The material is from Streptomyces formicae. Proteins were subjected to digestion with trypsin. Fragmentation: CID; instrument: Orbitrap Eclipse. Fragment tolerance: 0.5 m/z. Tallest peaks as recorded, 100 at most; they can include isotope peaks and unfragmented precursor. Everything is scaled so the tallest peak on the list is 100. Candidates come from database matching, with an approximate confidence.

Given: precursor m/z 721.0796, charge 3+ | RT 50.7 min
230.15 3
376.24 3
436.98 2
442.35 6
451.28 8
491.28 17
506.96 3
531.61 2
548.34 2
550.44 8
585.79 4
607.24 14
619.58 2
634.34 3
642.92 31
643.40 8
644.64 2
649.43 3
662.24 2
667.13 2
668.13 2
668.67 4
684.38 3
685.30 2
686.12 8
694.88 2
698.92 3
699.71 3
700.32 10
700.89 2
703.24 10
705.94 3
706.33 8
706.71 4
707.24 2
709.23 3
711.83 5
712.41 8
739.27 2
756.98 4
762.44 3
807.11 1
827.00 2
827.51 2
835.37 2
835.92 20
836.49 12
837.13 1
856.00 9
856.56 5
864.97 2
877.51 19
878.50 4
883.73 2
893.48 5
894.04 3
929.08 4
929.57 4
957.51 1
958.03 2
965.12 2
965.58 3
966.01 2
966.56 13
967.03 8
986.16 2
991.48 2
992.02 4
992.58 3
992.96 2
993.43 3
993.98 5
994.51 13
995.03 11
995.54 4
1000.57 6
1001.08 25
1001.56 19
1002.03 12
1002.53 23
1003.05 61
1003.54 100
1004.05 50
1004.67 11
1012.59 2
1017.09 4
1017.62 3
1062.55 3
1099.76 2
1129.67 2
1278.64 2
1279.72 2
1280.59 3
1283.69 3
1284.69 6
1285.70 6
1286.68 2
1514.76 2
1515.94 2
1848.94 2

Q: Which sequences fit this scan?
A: (+304.21)-ADGTLDNASEK(+304.21)K(+304.21) (confidence 0.99)

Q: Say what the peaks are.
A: 376.24 -> b1 | 442.35 -> y2(2+) | 451.28 -> y1 | 491.28 -> b2 | 506.96 -> y3(2+) | 548.34 -> b3 | 550.44 -> y4(2+) | 642.92 -> y6(2+) | 649.43 -> b4 | 700.32 -> y7(2+) | 756.98 -> y8(2+) | 762.44 -> b5 | 835.92 -> y10(2+) | 856.00 -> b11(2+) | 877.51 -> b6 | 878.50 -> b6 iso1 | 883.73 -> y2 | 893.48 -> y11(2+) | 991.48 -> b7 | 994.51 -> y3-18 | 1012.59 -> y3 | 1062.55 -> b8 | 1099.76 -> y4 | 1278.64 -> b10 | 1284.69 -> y6 | 1285.70 -> y6 iso1

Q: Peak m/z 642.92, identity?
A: You are looking at y6(2+) at m/z 642.92, which corresponds to the last 6 residues (NASEKK), charge 2+.

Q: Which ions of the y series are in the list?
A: y1, y2, y3, y4, y6, y7, y8, y10 and y11.

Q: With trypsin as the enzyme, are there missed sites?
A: 1; cleavage was missed after K11.

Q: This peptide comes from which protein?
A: ThuA domain-containing protein (J4032_13745, A0ABY3WM99), residues 168 to 179 (not unique: other genes encoding it, 1).